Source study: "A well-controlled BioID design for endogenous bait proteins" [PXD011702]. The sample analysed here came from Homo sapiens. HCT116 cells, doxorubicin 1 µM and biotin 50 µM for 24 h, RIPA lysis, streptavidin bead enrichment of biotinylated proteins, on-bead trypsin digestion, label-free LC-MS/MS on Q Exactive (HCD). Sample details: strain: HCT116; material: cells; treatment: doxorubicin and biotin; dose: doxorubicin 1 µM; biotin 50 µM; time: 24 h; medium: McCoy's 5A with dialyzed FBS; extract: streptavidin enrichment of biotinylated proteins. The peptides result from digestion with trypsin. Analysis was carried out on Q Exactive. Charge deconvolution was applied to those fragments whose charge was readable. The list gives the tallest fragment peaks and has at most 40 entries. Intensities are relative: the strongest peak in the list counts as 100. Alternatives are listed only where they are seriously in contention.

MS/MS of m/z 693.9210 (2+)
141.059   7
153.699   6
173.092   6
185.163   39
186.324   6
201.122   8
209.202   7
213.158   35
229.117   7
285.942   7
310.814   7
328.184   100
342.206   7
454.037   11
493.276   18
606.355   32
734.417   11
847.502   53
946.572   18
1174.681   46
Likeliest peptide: VLDLVLQLFQAK
Conf.: high
Elemental formula: C66H111N15O17
Theoretical neutral mass: 1385.8282 Da
Mass error: -0.6 ppm
Intensity explained: 85%
Backbone bonds with an ion: 7 of 11
Source protein: DNA-directed RNA polymerase, mitochondrial (POLRMT, O00411)
Position in protein: 713-724
Organism: Homo sapiens
Fragment annotation:
328.184 → b3+
847.502 → y7+
1174.681 → y10+
185.163 → a2+
213.158 → b2+
606.355 → y5+
493.276 → y4+
946.572 → y8+
734.417 → y6+
201.122 → y2-NH3+
229.117 → int LD